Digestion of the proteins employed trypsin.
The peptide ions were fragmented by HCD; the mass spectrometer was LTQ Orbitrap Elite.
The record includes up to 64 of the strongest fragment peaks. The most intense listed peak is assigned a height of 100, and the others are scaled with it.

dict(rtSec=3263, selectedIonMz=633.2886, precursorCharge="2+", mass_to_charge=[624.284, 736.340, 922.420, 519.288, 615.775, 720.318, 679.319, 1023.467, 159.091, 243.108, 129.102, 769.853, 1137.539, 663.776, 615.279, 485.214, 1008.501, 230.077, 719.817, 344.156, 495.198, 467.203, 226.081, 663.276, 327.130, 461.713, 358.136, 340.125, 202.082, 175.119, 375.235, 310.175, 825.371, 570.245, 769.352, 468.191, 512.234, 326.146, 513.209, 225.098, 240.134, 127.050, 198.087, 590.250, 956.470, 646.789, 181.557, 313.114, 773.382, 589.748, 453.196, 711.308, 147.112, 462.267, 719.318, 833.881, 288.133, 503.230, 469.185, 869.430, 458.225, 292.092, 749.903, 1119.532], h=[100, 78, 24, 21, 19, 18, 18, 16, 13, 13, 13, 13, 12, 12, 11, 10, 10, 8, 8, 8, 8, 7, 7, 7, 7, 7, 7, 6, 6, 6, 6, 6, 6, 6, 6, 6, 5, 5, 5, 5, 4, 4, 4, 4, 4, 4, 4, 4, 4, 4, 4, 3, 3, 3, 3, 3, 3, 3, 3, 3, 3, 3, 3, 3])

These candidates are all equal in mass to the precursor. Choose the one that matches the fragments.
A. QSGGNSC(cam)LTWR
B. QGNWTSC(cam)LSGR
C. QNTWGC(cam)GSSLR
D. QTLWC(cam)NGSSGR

C

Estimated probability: 99%
Fragment matches:
| m/z | ion |
|---|---|
| 175.119 | y1 |
| 375.235 | y3 |
| 462.267 | y4 |
| 519.288 | y5 |
| 679.319 | y6 |
| 736.340 | y7 |
| 922.420 | y8 |
| 461.713 | y8 2+ |
| 1023.467 | y9 |
| 512.234 | y9 2+ |
| 243.108 | b2 |
| 344.156 | b3 |
| 719.318 | y7-NH3 |
| 453.196 | y8-NH3 2+ |
| 503.230 | y9-H2O 2+ |
| 225.098 | b2-H2O |
| 226.081 | b2-NH3 |
| 326.146 | b3-H2O |
| 327.130 | b3-NH3 |
| 513.209 | b4-NH3 |
| 624.284 | p-H2O 2+ |
| 288.133 | internal TW |
| 159.091 | imm W |